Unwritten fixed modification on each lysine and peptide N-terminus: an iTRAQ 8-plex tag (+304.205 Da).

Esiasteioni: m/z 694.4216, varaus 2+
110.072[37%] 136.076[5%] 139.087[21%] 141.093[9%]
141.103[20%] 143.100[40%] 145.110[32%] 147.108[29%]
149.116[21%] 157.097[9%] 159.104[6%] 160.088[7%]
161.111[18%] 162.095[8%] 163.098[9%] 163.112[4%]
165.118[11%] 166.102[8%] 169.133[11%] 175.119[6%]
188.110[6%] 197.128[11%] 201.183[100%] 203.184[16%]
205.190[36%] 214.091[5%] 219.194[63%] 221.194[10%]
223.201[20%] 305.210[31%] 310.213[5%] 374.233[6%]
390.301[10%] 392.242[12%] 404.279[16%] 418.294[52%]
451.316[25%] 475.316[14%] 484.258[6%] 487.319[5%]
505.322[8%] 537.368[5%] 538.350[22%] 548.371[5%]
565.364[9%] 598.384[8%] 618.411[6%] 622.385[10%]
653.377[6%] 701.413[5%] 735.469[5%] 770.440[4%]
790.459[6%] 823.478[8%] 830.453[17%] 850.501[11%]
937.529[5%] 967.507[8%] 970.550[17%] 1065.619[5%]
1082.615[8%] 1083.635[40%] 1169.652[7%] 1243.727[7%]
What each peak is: 305.210 (tag ion) | 390.301 (a1) | 418.294 (b1) | 451.316 (y1) | 537.368 (a2) | 538.350 (y2) | 565.364 (b2) | 622.385 (b3) | 653.377 (y3) | 735.469 (b4) | 823.478 (y5) | 850.501 (b5) | 937.529 (b6) | 970.550 (y6)
Likeliest peptide: LFGIDSK - confident
Chemical formula: C50[13C]14H106N14[15N]2O17 | Intensity explained: 22% | Bond coverage: 6 of 6 | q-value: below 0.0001 | From protein: ER membrane protein complex subunit 1 (A0A3Q1GKV0) | Protein positions: 429-435 | Protein's organism: Acanthochromis polyacanthus | Neutral mass: 1386.829 Da | Stretches of unproven order: none

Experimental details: Sample from Acanthochromis polyacanthus. Experimental condition: material: whole brain; time: juvenile, 5 weeks old; extract: protein, tryptic peptides, SCX fractionated; mixed channels: control and elevated CO2 (short-term, long-term, inter-generational) for sensitive and tolerant parental phenotypes. Enzyme: trypsin. The mass spectrometer used for acquisition was Q Exactive HF.